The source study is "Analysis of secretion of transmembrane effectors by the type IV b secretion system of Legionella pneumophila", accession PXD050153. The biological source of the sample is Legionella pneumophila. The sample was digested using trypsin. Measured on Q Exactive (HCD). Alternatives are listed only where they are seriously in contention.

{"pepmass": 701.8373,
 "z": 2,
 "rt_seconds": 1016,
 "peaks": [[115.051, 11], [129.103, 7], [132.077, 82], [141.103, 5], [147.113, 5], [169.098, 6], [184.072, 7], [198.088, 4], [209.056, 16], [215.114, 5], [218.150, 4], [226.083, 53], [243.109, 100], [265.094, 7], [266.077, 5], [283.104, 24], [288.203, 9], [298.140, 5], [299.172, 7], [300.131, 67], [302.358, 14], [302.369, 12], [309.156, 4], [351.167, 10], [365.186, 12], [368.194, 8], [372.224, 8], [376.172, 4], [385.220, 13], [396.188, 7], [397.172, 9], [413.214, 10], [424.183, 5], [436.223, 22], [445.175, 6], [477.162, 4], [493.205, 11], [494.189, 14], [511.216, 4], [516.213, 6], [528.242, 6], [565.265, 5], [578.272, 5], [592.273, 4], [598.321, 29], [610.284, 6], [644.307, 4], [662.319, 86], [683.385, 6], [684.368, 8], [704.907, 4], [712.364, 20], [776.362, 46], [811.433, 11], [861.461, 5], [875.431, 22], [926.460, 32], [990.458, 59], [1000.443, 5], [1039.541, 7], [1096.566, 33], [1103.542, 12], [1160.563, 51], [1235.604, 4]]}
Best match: NQGIDVNPEAM(ox)AK
P(correct): 99%
Modified residues: oxidation on M11 | Chemical formula: C57H95N17O22S | Calculated mass: 1401.6558 Da | Error: +3.0 ppm | Matched intensity: 73% | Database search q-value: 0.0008 | Neutral mass: 1401.660 Da
Ions assigned:
129.103	y1-H2O+
147.113	y1+
215.114	a2+
218.150	y2+
226.083	b2-NH3+
243.109	b2+
283.104	b3-NH3+
298.140	internal PEA
299.172	internal QGI
300.131	b3+
365.186	y3+
372.224	y4-CH4SO+
385.220	a4+
396.188	b4-NH3+
413.214	b4+
436.223	y4+
445.175	internal PEAM(ox)
511.216	b5-NH3+
516.213	internal PEAM(ox)A
528.242	b5+
565.265	y5+
598.321	y6-CH4SO+
610.284	b6-NH3+
644.307	y6-H2O+
662.319	y6+
712.364	y7-CH4SO+
776.362	y7+
811.433	y8-CH4SO+
875.431	y8+
926.460	y9-CH4SO+
990.458	y9+
1039.541	y10-CH4SO+
1096.566	y11-CH4SO+
1103.542	y10+
1160.563	y11+